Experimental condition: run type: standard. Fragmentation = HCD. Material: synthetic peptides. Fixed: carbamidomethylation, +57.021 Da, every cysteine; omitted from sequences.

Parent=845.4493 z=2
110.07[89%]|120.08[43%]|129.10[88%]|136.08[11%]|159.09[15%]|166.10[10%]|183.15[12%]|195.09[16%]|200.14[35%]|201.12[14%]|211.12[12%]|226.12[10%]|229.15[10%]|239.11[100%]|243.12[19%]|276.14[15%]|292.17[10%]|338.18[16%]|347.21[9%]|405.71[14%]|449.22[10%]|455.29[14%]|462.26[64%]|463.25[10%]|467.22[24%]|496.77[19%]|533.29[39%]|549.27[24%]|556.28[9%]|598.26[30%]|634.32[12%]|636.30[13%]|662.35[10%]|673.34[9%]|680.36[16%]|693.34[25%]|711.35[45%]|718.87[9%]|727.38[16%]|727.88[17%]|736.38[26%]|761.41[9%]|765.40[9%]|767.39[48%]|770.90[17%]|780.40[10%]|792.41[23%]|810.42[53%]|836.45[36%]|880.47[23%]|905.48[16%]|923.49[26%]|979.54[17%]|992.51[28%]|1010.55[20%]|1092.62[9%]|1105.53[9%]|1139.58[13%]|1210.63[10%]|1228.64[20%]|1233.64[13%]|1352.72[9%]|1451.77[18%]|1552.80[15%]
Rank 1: HTVEMLVISFAKDSL - confident
PTMs: none | Chemical formula: C76H124N18O23S | Precursor error: +2.0 ppm | Residues whose order the peaks leave open: K12-D13, S14-L15
Annotated peaks: 239.11 [b2] | 110.07 [imm H] | 462.26 [y4] | 810.42 [b7] | 767.39 [y7] | 711.35 [b6] | 120.08 [imm F] | 533.29 [y5] | 836.45 [parent-H2O^2+] | 200.14 [int(AK)] | 598.26 [b5] | 992.51 [b9-H2O] | 923.49 [b8] | 736.38 [b13^2+] | 693.34 [b6-H2O] | 467.22 [b4] | 792.41 [b7-H2O] | 880.47 [y8] | 1010.55 [b9] | 1228.64 [b11] | 496.77 [b9-H2O^2+] | 1451.77 [y13] | 727.88 [b13-NH3^2+] | 770.90 [b14-H2O^2+] | 979.54 [y9] | 680.36 [y6] | 905.48 [b8-H2O] | 727.38 [b13-H2O^2+] | 338.18 [b3] | 1552.80 [y14] | 405.71 [b7^2+] | 201.12 [y2-H2O] | 1139.58 [b10-H2O] | 211.12 [a2] | 1210.63 [b11-H2O] | 662.35 [y6-H2O] | 449.22 [b4-H2O] | 1092.62 [y10] | 1352.72 [y12] | 347.21 [int(FAK)]